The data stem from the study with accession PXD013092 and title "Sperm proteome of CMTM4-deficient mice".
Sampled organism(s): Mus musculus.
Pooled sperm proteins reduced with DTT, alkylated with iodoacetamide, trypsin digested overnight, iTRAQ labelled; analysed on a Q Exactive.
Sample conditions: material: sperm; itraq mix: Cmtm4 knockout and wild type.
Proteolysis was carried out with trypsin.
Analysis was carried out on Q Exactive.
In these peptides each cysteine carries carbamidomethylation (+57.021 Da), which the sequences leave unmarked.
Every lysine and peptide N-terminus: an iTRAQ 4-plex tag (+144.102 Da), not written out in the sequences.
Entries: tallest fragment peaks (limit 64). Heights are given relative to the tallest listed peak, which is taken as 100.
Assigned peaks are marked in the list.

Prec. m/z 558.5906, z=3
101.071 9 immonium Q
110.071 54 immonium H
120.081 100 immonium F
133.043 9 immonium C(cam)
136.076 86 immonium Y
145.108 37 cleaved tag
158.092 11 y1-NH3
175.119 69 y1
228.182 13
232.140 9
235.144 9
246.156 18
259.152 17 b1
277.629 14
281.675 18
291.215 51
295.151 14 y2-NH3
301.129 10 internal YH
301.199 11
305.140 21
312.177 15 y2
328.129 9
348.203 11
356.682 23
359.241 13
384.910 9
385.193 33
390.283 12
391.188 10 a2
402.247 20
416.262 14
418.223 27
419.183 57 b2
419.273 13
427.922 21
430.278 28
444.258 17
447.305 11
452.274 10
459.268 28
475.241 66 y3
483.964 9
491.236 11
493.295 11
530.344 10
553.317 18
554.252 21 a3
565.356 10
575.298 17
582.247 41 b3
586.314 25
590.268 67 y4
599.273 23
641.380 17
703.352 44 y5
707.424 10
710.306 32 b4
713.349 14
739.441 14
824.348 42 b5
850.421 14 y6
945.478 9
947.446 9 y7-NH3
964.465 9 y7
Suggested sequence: NCYQNFLDYHR
Chance of being right: 0.99
PTMs: only the fixed ones
Calculated monoisotopic mass: 1672.7538 Da
Error: -2.3 ppm
Explained intensity: 56%
Bond coverage: 10 of 10
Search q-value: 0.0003
From protein: Cytochrome c oxidase subunit 6B2 (Cox6b2, Q80ZN9)
Position in protein: 31-41
Order not fixed by the main ion series: none